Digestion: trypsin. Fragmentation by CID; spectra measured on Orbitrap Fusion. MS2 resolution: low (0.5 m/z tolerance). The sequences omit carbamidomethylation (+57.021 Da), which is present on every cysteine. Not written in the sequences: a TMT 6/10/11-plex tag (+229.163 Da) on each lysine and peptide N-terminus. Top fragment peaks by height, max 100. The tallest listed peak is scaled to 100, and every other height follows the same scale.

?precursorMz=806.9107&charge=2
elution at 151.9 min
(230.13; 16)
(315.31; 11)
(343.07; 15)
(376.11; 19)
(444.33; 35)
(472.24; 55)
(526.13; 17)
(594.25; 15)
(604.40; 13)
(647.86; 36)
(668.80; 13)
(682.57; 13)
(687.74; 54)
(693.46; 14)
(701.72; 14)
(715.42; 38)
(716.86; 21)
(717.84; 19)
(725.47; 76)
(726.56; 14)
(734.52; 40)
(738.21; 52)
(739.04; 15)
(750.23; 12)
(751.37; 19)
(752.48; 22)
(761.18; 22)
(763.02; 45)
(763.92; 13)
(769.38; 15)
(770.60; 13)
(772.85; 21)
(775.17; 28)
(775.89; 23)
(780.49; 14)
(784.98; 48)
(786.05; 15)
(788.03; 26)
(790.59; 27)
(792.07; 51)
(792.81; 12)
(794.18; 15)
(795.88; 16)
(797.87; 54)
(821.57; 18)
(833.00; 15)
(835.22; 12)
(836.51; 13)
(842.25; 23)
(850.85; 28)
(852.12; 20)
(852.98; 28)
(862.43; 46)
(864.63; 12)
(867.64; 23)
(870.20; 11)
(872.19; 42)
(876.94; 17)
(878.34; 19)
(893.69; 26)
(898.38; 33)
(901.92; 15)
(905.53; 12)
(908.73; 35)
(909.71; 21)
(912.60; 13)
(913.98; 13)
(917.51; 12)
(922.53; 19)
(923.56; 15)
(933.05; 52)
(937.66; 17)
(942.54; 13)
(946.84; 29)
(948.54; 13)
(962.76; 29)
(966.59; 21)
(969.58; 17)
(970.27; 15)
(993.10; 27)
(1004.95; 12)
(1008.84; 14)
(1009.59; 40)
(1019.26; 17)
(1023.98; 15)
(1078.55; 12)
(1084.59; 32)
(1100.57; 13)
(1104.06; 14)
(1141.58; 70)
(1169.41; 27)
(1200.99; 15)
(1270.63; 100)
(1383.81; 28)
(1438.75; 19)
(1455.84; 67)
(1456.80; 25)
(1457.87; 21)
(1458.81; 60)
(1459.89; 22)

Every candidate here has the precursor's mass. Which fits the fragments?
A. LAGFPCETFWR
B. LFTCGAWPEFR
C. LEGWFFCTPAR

Answer: C

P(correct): 99%
Fragment matches: 604.40 y5; 751.37 y6; 898.38 y7; 1084.59 y8; 1141.58 y9; 1270.63 y10; 472.24 b2; 715.42 b4; 862.43 b5; 1009.59 b6; 1438.75 b10; 315.31 a1; 444.33 y4 or a2; 797.87 p-H2O^2+